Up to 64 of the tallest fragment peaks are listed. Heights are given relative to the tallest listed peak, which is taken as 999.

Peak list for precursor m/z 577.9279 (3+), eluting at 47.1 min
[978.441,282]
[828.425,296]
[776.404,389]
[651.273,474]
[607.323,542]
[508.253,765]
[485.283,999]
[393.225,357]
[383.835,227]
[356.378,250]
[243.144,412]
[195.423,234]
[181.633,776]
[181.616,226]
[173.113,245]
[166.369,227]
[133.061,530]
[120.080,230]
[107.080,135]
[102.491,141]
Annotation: 393.225 is y3 +AFR | 508.253 is y4 +D | 607.323 is y5 +V | 651.273 is b5 | 978.441 is b9 | 120.080 is immonium F
Peptide matches:
#1 TYRDDVGGNM[+15.9949]VDAFR, 0.90
Molecular formula: C72H110N22O26S
Calculated monoisotopic mass: 1730.7682 Da
Precursor mass error: -3.7 ppm
Cleavages seen: 5 of 14
Protein: AP-2 complex subunit mu (AP2M, O23140)
Measured neutral mass: 1730.762 Da

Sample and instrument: organism=Arabidopsis thaliana. The sample: genotype: DCS2 overexpression (YFP tag); treatment: immunoprecipitation bait DCS2 (YFP tag). The sample was digested using trypsin. MS2 spectra: HCD, acquired on Orbitrap Fusion.